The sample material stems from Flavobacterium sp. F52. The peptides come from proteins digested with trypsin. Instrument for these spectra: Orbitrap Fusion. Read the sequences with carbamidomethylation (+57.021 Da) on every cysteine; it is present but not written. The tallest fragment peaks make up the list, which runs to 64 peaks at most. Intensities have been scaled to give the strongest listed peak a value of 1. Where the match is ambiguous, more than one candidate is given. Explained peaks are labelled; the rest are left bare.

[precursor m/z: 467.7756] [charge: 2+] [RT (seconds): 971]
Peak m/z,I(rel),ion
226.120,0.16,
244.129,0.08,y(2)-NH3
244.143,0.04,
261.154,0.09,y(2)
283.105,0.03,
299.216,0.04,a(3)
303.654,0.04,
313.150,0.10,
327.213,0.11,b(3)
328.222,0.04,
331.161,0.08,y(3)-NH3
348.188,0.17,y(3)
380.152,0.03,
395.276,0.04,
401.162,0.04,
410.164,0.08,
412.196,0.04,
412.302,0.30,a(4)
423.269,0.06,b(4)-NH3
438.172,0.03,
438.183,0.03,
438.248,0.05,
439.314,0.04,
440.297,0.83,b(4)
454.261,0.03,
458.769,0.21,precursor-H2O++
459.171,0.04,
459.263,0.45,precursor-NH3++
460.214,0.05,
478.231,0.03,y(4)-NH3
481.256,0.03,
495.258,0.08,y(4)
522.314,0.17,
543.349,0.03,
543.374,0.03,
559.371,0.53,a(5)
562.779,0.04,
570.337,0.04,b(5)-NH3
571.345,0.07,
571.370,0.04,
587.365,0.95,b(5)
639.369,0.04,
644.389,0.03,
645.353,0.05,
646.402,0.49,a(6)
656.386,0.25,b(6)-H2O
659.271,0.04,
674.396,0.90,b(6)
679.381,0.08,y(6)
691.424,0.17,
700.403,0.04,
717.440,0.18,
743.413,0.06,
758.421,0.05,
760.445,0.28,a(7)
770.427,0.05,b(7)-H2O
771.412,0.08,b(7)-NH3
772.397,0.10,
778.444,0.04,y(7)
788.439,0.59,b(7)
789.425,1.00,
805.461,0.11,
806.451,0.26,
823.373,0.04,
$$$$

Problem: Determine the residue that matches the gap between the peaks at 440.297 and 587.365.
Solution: The distance between the peaks is 147.068, which fits the residue mass of phenylalanine (F), 147.068.

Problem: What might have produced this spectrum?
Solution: RVAIFSNK 0.99

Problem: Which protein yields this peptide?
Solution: Beta sliding clamp (dnaN, A0AA94EZW1, Flavobacterium columnare), residues 268 to 275 (other genes whose proteins hold it: 2).

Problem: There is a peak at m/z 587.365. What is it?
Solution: The ion b(5) gives the peak at m/z 587.365; it corresponds to the first 5 residues (RVAIF), charge 1+.

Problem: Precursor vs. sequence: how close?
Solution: Against the calculated m/z of 467.7771, the error is -3.2 ppm.